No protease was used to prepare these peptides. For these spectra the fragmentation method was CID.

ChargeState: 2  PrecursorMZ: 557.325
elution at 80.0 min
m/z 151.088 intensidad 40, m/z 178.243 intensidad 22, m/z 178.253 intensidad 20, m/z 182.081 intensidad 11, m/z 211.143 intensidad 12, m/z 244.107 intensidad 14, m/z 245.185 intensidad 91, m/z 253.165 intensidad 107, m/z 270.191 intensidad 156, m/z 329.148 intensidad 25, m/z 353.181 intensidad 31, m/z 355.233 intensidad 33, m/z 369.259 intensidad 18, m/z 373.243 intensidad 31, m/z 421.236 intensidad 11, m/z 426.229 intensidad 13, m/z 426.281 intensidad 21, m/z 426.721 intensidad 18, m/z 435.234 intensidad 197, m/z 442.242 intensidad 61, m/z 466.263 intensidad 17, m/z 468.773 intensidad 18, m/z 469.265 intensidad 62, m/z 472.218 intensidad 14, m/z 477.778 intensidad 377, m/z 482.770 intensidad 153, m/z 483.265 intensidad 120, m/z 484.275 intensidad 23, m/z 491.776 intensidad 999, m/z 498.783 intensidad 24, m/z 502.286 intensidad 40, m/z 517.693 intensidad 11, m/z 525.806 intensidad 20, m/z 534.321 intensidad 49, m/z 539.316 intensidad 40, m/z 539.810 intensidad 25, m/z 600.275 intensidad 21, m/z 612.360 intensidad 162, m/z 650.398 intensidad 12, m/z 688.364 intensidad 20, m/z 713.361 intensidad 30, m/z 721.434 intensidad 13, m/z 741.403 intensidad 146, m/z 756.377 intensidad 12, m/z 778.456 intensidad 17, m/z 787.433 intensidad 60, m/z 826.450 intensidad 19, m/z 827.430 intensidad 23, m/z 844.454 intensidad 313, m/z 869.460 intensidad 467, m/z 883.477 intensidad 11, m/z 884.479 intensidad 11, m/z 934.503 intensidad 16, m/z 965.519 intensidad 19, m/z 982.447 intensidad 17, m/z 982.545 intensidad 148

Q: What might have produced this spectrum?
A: IRVGWEQLL
Certainty: secure
Not ruled out: n/a

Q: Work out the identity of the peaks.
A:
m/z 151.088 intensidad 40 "?", m/z 178.243 intensidad 22 "?", m/z 178.253 intensidad 20 "?", m/z 182.081 intensidad 11 "?", m/z 211.143 intensidad 12 "?", m/z 244.107 intensidad 14 "int GW", m/z 245.185 intensidad 91 "y2", m/z 253.165 intensidad 107 "b2-NH3", m/z 270.191 intensidad 156 "b2", m/z 329.148 intensidad 25 "?", m/z 353.181 intensidad 31 "?", m/z 355.233 intensidad 33 "y3-H2O", m/z 369.259 intensidad 18 "b3", m/z 373.243 intensidad 31 "y3", m/z 421.236 intensidad 11 "?", m/z 426.229 intensidad 13 "b7-H2O 2+", m/z 426.281 intensidad 21 "b4", m/z 426.721 intensidad 18 "b7-NH3 2+", m/z 435.234 intensidad 197 "b7 2+", m/z 442.242 intensidad 61 "?", m/z 466.263 intensidad 17 "?", m/z 468.773 intensidad 18 "?", m/z 469.265 intensidad 62 "?", m/z 472.218 intensidad 14 "int VGWE", m/z 477.778 intensidad 377 "?", m/z 482.770 intensidad 153 "b8-H2O 2+", m/z 483.265 intensidad 120 "b8-NH3 2+", m/z 484.275 intensidad 23 "y4-H2O", m/z 491.776 intensidad 999 "b8 2+", m/z 498.783 intensidad 24 "?", m/z 502.286 intensidad 40 "y4", m/z 517.693 intensidad 11 "?", m/z 525.806 intensidad 20 "?", m/z 534.321 intensidad 49 "?", m/z 539.316 intensidad 40 "?", m/z 539.810 intensidad 25 "?", m/z 600.275 intensidad 21 "?", m/z 612.360 intensidad 162 "b5", m/z 650.398 intensidad 12 "?", m/z 688.364 intensidad 20 "y5", m/z 713.361 intensidad 30 "?", m/z 721.434 intensidad 13 "?", m/z 741.403 intensidad 146 "b6", m/z 756.377 intensidad 12 "?", m/z 778.456 intensidad 17 "?", m/z 787.433 intensidad 60 "?", m/z 826.450 intensidad 19 "y7-H2O", m/z 827.430 intensidad 23 "y7-NH3", m/z 844.454 intensidad 313 "y7", m/z 869.460 intensidad 467 "b7", m/z 883.477 intensidad 11 "?", m/z 884.479 intensidad 11 "?", m/z 934.503 intensidad 16 "?", m/z 965.519 intensidad 19 "b8-NH3", m/z 982.447 intensidad 17 "?", m/z 982.545 intensidad 148 "b8"